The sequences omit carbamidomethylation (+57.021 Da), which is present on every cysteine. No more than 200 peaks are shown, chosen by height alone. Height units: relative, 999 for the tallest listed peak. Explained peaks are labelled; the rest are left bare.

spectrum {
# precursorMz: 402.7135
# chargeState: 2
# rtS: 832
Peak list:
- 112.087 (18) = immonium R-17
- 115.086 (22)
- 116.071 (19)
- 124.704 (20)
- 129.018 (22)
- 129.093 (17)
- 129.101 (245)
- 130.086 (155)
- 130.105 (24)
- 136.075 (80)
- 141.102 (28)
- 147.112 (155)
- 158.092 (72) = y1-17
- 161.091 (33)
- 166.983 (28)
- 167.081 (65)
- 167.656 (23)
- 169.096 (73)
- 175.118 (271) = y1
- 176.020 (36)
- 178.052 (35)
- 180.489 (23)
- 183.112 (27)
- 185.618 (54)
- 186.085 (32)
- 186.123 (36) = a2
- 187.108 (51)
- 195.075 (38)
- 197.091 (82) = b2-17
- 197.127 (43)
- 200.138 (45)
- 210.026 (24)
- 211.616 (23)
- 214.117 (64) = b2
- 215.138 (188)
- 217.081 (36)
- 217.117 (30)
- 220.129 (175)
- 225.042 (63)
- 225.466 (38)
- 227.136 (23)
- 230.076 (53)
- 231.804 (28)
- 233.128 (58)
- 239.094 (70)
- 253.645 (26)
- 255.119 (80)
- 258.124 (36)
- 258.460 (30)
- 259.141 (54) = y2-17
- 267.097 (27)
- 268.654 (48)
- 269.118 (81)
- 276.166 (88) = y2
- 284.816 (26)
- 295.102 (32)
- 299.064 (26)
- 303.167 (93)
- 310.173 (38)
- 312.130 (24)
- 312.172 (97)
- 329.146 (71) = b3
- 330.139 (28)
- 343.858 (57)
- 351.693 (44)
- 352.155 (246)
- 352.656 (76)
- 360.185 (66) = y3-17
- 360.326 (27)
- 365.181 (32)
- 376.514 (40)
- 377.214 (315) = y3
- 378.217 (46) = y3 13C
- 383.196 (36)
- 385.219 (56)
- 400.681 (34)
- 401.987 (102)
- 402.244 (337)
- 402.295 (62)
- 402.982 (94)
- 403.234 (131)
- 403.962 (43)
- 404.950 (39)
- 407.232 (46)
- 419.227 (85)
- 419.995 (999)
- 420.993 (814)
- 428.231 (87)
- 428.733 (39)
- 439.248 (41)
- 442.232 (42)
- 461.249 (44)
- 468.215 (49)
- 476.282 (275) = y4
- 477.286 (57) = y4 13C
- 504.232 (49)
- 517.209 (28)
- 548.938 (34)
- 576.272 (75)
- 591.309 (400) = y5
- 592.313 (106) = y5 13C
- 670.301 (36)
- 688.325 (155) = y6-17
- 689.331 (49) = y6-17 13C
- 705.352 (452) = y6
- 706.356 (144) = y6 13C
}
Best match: VNDVTTR (high, 99%)
PTMs: none
Formula: C32H57N11O13
Calculated mass: 803.4137 Da
Error: -1.6 ppm
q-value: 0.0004
Observed mass: 803.412 Da
Residues the ladder does not order: none

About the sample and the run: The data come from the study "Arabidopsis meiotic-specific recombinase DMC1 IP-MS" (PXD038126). Species of origin: Arabidopsis thaliana. Protein cleavage by trypsin. Spectra were acquired by HCD fragmentation; the instrument was Orbitrap Fusion Lumos.